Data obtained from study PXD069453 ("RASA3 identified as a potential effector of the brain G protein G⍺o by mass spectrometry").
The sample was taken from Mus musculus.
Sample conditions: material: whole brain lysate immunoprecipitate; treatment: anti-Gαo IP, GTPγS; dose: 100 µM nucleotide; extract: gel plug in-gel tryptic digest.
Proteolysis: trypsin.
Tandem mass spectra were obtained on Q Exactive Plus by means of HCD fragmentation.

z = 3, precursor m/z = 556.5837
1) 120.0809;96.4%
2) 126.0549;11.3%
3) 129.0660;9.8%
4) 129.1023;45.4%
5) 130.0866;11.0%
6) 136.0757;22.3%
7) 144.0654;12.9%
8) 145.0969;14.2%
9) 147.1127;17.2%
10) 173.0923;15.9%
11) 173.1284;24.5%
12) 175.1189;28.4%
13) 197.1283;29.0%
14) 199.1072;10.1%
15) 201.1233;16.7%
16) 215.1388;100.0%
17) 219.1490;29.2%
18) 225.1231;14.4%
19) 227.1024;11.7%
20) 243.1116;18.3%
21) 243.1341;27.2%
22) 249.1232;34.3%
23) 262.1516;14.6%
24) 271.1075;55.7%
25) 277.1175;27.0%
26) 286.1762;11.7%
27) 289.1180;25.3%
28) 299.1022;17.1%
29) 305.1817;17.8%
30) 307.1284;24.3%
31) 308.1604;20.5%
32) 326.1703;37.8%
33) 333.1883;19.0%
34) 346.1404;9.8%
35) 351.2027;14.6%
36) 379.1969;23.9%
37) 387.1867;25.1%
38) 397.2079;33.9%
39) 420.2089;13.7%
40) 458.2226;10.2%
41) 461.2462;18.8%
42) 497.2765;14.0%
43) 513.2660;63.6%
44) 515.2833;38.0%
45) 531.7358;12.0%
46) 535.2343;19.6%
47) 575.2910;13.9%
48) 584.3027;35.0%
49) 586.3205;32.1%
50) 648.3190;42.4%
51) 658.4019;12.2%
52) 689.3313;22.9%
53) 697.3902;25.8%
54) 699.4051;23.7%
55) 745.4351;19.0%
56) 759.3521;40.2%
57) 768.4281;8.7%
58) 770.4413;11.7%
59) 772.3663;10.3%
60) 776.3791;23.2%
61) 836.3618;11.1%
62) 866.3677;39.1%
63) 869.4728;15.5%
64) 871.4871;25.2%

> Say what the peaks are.
175.1189  y1
262.1516  y2
333.1883  y3
461.2462  y4
575.2910  y5
689.3313  y6
836.3618  y7
531.7358  y9 2+
277.1175  b2
772.3663  y7-CH4SO
346.1404  b3-H2O
249.1232  a2
120.0809  imm(F)

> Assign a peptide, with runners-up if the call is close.
FESLEPEM[Oxidation]NNQASR [0.99]

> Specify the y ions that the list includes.
y1, y2, y3, y4, y5, y6, y7 and y9.

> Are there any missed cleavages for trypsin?
No missed sites.